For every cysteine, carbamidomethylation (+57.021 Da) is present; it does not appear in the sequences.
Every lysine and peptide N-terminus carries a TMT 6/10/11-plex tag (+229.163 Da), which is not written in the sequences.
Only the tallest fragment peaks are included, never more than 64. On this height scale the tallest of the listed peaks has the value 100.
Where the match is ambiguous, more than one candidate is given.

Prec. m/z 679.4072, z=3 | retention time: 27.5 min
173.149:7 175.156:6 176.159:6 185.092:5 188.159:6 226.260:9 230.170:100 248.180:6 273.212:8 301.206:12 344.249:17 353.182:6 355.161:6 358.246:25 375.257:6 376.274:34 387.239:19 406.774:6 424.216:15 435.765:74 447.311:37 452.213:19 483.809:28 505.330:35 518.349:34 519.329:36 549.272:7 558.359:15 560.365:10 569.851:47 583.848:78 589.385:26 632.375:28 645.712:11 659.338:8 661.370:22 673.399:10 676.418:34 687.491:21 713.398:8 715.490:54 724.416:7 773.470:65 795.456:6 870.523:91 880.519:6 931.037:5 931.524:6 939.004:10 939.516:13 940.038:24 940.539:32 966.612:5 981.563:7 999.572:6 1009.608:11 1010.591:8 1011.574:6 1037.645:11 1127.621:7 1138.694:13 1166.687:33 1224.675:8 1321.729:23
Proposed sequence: AGKPPGAEPPSAAAK [0.99]
PTMs: only the fixed ones
Chemical formula: C83[13C]12H157N20[15N]3O25
Calculated monoisotopic mass: 2035.2035 Da
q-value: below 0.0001
Source protein: Microtubule cross-linking factor 1 (MTCL1, Q9Y4B5)
Location: 144-158
Precursor neutral mass: 2035.200 Da
Order not shown by the fragments: G2-K3
Assigned peaks:
185.092 internal PS
230.170 tag ion
273.212 a1
301.206 b1
353.182 internal PPSA
355.161 internal PGAE
358.246 b3++
376.274 y1
387.239 y6++
406.774 b4++
424.216 internal PPSAA
435.765 y7++
447.311 y2
452.213 internal PPGAE
483.809 b6++
518.349 y3
519.329 b7++
583.848 b8++
589.385 y4
632.375 b9++
661.370 y12++
673.399 prec-H2O+++
676.418 y5
687.491 a3
715.490 b3
724.416 b11++
773.470 y6
795.456 b13++
870.523 y7
966.612 b6
981.563 y8-H2O
999.572 y8
1037.645 b7
1127.621 y10
1138.694 a8
1166.687 b8
1224.675 y11
1321.729 y12

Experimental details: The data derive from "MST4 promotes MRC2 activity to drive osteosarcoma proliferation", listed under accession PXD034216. Derived from Homo sapiens. Conditions of this sample: strain: SaOS-2; material: osteosarcoma cells; tmt mix: MST4 overexpression and empty vector control, three replicates each. The peptides come from proteins digested with trypsin. Mass spectrometer Orbitrap Fusion, fragmentation HCD.